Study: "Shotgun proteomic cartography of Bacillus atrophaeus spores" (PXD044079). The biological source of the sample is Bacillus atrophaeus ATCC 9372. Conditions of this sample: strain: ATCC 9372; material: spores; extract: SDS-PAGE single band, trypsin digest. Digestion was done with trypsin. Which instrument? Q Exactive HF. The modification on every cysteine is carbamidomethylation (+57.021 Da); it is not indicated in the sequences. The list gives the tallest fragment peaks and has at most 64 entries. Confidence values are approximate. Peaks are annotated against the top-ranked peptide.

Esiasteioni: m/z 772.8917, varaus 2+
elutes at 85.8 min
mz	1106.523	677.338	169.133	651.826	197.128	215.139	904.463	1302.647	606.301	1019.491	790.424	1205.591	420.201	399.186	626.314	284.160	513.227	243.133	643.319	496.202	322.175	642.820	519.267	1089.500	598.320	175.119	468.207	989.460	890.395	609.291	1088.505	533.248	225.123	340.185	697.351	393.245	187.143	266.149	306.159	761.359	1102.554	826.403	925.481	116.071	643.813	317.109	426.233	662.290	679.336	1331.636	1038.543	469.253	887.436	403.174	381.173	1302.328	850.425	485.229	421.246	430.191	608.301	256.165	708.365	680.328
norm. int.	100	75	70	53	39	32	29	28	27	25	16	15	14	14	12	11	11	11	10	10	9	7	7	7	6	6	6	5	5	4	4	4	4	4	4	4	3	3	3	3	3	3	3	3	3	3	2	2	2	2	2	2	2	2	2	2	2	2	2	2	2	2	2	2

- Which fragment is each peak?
  175.12 (y1 +R), 306.16 (y2 +M), 420.20 (y3 +N), 519.27 (y4 +V), 606.30 (y5 +S), 677.34 (y6 +A), 790.42 (y7 +I), 904.46 (y8 +N), 1019.49 (y9 +D), 1106.52 (y10 +S), 1205.59 (y11 +V), 1302.65 (y12 +P), 651.83 (y12 2+), 708.37 (y13 2+ +L), 243.13 (b2 +EL), 340.19 (b3 +P), 403.17 (y3-NH3), 887.44 (y8-NH3), 1088.51 (y10-H2O), 1089.50 (y10-NH3), 642.82 (y12-H2O 2+), 225.12 (b2-H2O), 322.18 (b3-H2O), 421.25 (b4-H2O), 850.43 (b8-H2O), 215.14 (a2), 169.13 (int(PV-CO)), 197.13 (int(PV)), 266.15 (int(PVS-H2O)), 284.16 (int(PVS)), 317.11 (int(SDN)), 399.19 (int(PVSD)), 430.19 (int(SDNI)), 513.23 (int(PVSDN)), 626.31 (int(PVSDNI)), 643.32 (y12-H2O 2+ iso1)

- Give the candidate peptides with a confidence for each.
  ELPVSDNIASVNMR [99%]
Looks chimeric with: TIASALVEVEPGGM[+15.9949]R, charge 2, m/z 773.40; its peaks: 533.25 (y5), 662.29 (y6), 761.36 (y7), 890.40 (y8), 1102.55 (y10)